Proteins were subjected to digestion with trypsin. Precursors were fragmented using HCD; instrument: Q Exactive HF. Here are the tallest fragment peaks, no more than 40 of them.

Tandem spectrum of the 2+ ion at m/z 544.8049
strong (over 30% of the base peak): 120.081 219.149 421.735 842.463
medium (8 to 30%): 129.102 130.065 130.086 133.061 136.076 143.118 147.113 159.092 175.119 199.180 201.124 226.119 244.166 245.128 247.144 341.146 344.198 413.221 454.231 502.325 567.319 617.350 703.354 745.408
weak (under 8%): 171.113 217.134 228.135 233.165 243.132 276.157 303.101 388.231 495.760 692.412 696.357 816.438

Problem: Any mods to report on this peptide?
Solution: Negative.

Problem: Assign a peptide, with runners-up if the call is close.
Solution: VFPQDLLEK (high)

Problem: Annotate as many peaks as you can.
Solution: 120.081 -> immonium F; 129.102 -> y1-18; 130.086 -> y1-17; 147.113 -> y1; 217.134 -> FP-28 internal; 219.149 -> a2; 226.119 -> PQ internal; 243.132 -> LE internal; 245.128 -> FP internal; 247.144 -> b2; 276.157 -> y2; 341.146 -> PQD internal; 344.198 -> b3; 413.221 -> y7-17^2; 421.735 -> y7^2; 454.231 -> PQDL internal; 502.325 -> y4; 617.350 -> y5; 696.357 -> PQDLLE internal; 745.408 -> y6; 842.463 -> y7

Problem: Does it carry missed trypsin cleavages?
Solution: None present.

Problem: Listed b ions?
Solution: b2 and b3.

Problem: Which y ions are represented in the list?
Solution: y1, y2, y4, y5, y6 and y7.